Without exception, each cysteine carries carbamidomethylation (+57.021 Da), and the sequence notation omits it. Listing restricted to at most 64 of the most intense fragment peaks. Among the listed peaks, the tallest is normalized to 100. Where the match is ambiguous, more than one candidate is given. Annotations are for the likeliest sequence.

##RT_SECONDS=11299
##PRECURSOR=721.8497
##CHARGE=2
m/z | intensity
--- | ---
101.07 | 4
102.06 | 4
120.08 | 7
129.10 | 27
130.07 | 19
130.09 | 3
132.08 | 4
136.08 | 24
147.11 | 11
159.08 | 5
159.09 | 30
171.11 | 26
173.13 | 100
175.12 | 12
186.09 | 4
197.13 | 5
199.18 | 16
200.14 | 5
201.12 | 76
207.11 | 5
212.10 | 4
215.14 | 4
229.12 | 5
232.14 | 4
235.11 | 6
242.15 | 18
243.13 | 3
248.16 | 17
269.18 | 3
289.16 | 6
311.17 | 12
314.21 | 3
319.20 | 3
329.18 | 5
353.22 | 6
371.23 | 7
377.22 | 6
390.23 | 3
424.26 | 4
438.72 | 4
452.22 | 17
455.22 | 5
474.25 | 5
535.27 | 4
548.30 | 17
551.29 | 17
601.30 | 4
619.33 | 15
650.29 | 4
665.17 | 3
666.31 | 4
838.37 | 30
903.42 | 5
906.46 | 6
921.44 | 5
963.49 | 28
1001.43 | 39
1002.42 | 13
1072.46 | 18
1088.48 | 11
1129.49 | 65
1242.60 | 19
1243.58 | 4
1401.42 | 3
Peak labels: Y immonium (136.08); internal LG (171.11); a2 (173.13); y1 (175.12); b2 (201.12); internal AY-CO (207.11); internal AY (235.11); internal LGA (242.15); y2 (289.16); b3 (314.21); b4-H2O (353.22); b4 (371.23); b5-H2O (424.26); y3 (452.22); y4 (551.29); y5 (666.31); y7 (838.37); y8 (1001.43); y9 (1072.46); y10 (1129.49); y11 (1242.60)
Rank 1: SILGAYDGDVYNR - 0.99
Modified residues: none | Molecular formula: C63H95N17O22 | Precursor mass error: +0.8 ppm | Share of listed intensity explained: 59% | Cleavages seen: 10 of 12 | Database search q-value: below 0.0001 | Order not shown by the fragments: S1-I2, D7-G8
Probably mixed in: VSDKIECAANLGWTAGTAATK/3 at m/z 722.03, with y1 (147.11); y2 (248.16); y3 (319.20); y4 (390.23); y6 (548.30); y7 (619.33); b8 (903.42); y9 (906.46); y10 (963.49)

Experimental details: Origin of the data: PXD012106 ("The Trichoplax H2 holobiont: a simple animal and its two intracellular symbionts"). Sample species: Trichoplax sp. H2. The sample was digested using trypsin. These are HCD spectra acquired on Q Exactive.